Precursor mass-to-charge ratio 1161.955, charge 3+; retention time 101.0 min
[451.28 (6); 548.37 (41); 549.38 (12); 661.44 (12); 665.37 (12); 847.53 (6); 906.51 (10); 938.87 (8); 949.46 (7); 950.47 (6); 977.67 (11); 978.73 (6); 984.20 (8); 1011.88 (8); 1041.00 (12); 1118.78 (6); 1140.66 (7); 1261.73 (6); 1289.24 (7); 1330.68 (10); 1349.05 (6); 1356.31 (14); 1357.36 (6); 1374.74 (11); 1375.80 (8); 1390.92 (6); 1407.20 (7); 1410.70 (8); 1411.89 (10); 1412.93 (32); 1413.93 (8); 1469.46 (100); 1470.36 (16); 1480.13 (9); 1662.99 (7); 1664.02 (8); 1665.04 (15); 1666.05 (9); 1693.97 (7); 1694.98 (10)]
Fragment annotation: y1+ +K[+304.2071] 451.28, y2+ +P 548.37, y3+ +L 661.44, y16++ 1118.78, y23++ 1410.70, b4+ 665.37, b7+ +GAI 906.51, b8+ +A 977.67, b15+ 1662.99, b20-H2O++ 1140.66, a8+ 949.46, y2+ iso1 549.38, b8+ iso1 978.73, b15+ iso1 1664.02
Best match: [+304.2071]-SGTDGAIALTGVDEAYTLEEFQHLLPK[+304.2071]
Reliability: strong
Not ruled out: none found
Calculated monoisotopic mass: 3482.8430 Da | Explained intensity: 31% | Bond coverage: 8 of 26 | Precursor neutral mass: 3482.843 Da | Stretches of unproven order: S1-D4, G5-I7, L9-G11, V12-A15, Y16-L24

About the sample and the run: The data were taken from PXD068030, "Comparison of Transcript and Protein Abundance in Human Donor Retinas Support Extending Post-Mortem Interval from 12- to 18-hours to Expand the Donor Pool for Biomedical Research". Material from Homo sapiens was analysed. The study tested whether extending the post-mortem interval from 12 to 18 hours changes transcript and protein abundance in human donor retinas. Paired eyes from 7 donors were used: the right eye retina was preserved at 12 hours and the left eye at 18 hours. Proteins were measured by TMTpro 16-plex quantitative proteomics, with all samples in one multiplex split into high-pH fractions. Sample details: material: retina (macular punch inferior to fovea); mixed in multiplex: post-mortem interval 12 h and 18 h, 7 donors; fraction: high pH fraction 27% acetonitrile. Peptides were generated by digestion with trypsin. Which instrument and fragmentation? Orbitrap Eclipse and CID. Fragment masses are of low resolution, good to about 0.5 m/z.